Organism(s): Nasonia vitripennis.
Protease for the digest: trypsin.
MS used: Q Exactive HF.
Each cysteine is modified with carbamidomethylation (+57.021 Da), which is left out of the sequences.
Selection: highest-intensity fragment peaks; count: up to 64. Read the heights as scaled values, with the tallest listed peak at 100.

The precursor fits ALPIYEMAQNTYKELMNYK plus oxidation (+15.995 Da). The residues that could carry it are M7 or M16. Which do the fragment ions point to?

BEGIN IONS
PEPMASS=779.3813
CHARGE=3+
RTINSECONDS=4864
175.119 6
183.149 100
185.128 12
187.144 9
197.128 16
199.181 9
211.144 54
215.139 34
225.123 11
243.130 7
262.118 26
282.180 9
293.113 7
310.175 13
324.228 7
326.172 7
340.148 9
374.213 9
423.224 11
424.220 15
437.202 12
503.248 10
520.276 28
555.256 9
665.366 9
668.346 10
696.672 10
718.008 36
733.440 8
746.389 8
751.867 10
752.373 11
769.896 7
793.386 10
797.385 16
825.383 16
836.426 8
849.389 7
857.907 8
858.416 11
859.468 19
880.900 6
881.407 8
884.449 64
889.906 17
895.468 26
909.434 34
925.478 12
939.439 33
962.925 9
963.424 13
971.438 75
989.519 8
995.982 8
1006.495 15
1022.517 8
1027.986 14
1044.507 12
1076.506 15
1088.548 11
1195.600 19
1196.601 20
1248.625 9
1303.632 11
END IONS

With the modification on M7 there is a fit to y6 at 797.385, y7 at 925.478 and y10 at 1303.632; with it on M16 there is not. M7 is the modified position, so the peptide reads ALPIYEM(+15.99)AQNTYKELMNYK.

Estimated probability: 99%
Identified fragments: {"b2": 185.128, "b3": 282.180, "y2": 310.175, "internal LPI": 324.228, "y3": 424.220, "internal PIYE": 503.248, "y4": 555.256, "y5": 668.346, "y17+++": 718.008, "y12++": 751.867, "y12++ isotope": 752.373, "y13-CH4SO++": 793.386, "y6": 797.385, "y13++": 825.383, "y14-CH4SO++": 857.907, "y14-H2O++": 880.900, "y14-H2O++ isotope": 881.407, "y14++": 889.906, "y7": 925.478, "y15-CH4SO++": 939.439, "y15-NH3++": 962.925, "y15-NH3++ isotope": 963.424, "y15++": 971.438, "y16-CH4SO++": 995.982, "y16++": 1027.986, "y17-CH4SO++": 1044.507, "y17++": 1076.506, "y8": 1088.548, "y10": 1303.632}